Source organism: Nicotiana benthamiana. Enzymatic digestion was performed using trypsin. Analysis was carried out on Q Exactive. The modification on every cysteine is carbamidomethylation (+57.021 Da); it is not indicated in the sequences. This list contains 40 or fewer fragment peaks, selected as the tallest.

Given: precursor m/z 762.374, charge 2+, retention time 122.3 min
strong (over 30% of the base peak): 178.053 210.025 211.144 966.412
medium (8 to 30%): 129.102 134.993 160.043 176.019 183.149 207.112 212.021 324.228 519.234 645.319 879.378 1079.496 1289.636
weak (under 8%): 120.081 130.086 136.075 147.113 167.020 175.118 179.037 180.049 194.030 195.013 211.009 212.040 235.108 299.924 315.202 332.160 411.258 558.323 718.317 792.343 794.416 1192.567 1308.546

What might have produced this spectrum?
SFPLLSSCLPCSR, probability 0.99

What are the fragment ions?
120.081 imm. F, 175.118 y1, 207.112 a2, 235.108 b2, 324.228 int. PLL, 332.160 b3, 411.258 int. PLLS, 519.234 y4, 558.323 b5, 645.319 y11(2+), 792.343 y6, 879.378 y7, 966.412 y8, 1079.496 y9, 1192.567 y10, 1289.636 y11

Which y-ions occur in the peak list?
y1, y4, y6, y7, y8, y9, y10 and y11.

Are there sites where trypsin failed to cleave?
The peptide contains none.